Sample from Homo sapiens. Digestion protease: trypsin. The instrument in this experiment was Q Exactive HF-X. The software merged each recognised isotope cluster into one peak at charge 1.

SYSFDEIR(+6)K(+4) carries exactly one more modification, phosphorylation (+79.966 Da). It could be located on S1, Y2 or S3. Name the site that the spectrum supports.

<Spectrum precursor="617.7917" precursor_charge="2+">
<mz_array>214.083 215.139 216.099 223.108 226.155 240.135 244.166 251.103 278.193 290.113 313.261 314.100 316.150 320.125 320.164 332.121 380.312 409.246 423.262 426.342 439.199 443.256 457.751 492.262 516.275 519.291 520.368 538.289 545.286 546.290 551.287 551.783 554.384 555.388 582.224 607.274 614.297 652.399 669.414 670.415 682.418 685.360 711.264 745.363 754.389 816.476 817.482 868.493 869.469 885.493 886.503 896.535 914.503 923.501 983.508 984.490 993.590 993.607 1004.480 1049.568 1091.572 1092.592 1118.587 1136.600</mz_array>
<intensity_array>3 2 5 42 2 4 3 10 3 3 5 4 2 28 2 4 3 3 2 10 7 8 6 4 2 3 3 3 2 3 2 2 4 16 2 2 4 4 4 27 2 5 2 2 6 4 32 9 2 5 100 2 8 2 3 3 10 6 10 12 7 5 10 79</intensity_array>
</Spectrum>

Modification site S3, peptide SYS(ph)FDEIR(+6)K(+4). A fit to b2 at 251.103 and y7 at 984.490 is obtained with S3 and not with Y2. Take b2 at 251.103 and y7 at 984.490: this evidence fits S3 and not S1.

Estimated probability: 0.99
Ion assignments: 313.261 [y2] | 426.342 [y3] | 555.388 [y4] | 278.193 [y4 2+] | 670.415 [y5] | 817.482 [y6] | 409.246 [y6 2+] | 984.490 [y7] | 251.103 [b2] | 652.399 [y5-H2O] | 886.503 [y7-H3PO4] | 1049.568 [y8-H3PO4] | 320.125 [b3-H3PO4] | 582.224 [b5-H3PO4] | 711.264 [b6-H3PO4] | 223.108 [a2]